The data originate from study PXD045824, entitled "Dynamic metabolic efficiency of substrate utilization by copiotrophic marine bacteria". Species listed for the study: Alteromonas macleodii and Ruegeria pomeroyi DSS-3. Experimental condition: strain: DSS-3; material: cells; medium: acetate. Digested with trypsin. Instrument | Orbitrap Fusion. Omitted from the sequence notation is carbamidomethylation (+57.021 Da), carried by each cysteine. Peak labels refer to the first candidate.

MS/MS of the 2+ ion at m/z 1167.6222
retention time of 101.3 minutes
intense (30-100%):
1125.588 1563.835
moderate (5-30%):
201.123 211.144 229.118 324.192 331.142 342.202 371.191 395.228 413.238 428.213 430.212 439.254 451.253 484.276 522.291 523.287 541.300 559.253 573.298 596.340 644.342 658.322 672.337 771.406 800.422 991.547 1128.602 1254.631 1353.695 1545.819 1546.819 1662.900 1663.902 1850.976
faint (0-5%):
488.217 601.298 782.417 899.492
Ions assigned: 573.298 is y5; 800.422 is y7; 899.492 is y8; 1125.588 is y10; 1254.631 is y11; 1353.695 is y12; 1563.835 is y14; 782.417 is y14^2; 1662.900 is y15; 1850.976 is y17; 229.118 is b2; 342.202 is b3; 413.238 is b4; 484.276 is b5; 541.300 is b6; 672.337 is b7; 771.406 is b8; 1545.819 is y14-H2O; 1546.819 is y14-NH3; 324.192 is b3-H2O; 395.228 is b4-H2O; 523.287 is b6-H2O; 201.123 is a2; 644.342 is a7; 211.144 is internal PI; 331.142 is internal AAGM; 439.254 is internal PIVE; 1663.902 is y15 iso1
Top candidate: EVIAAGMVPIVEPEVNIHSTTK
Posterior probability: 99%
Formula: C103H172N26O33S
Explained intensity: 82%
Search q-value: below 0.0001
Protein match: fructose-bisphosphate aldolase (fda, Q5LS70)
Taxon: Ruegeria pomeroyi